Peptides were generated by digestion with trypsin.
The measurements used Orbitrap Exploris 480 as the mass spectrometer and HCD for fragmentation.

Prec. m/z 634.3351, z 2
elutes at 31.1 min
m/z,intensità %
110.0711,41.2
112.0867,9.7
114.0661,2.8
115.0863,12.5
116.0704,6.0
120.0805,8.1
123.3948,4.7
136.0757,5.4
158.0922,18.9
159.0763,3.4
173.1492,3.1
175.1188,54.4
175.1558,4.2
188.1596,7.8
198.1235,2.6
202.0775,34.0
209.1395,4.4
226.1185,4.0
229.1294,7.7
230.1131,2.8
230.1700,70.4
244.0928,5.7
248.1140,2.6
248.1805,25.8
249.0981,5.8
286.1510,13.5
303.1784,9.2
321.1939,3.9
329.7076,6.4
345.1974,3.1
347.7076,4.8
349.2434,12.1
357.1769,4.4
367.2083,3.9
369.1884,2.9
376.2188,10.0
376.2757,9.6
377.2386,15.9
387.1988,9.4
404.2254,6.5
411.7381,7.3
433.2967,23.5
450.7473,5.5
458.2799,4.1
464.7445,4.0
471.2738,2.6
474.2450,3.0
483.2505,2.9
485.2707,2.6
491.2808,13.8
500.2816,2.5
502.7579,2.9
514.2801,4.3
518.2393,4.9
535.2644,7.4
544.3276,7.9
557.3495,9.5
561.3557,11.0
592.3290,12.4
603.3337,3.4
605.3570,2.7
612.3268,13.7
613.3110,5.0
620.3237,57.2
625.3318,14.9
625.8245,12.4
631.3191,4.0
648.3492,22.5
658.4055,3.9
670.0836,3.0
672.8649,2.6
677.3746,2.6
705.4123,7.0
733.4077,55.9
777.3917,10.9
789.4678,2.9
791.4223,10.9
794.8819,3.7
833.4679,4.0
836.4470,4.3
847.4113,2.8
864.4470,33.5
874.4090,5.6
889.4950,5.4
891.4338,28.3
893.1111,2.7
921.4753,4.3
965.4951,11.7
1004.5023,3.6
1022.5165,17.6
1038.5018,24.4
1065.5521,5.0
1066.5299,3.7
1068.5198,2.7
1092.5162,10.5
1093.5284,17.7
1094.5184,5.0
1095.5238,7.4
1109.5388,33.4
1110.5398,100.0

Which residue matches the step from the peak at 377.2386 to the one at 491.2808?
The gap equals 114.0422 and corresponds to asparagine (N), which has a residue mass of 114.0429.

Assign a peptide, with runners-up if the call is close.
(tmt)-FNELMTGAR [0.99]

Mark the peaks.
ion	m/z
imm R-NH3	112.0867
imm F	120.0805
y1-NH3	158.0922
internal TG	159.0763
y1	175.1188
y2-NH3	229.1294
internal TGA	230.1131
intact tag	230.1700
internal NE	244.0928
y3-NH3	286.1510
y3	303.1784
a1	349.2434
internal NEL	357.1769
b1	377.2386
y4-NH3	387.1988
y4	404.2254
b2	491.2808
y5-NH3	518.2393
y5	535.2644
a3	592.3290
b3	620.3237
precursor-H2O++	625.3318
precursor-NH3++	625.8245
y6-NH3	631.3191
y6	648.3492
a4	705.4123
b4	733.4077
y7	777.3917
a5	836.4470
b5	864.4470
y8-NH3	874.4090
y8	891.4338
b6	965.4951
b7-H2O	1004.5023
b7	1022.5165

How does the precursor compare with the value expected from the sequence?
theoretical_mz=634.3369; error=-2.9 ppm.

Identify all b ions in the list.
b1, b2, b3, b4, b5, b6 and b7.

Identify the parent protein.
CusA/CzcA family heavy metal efflux RND transporter (EG352_07705, A0AAD0YVE4, Chryseobacterium indologenes), residues 675 to 683 (not unique: other genes encoding it, 5).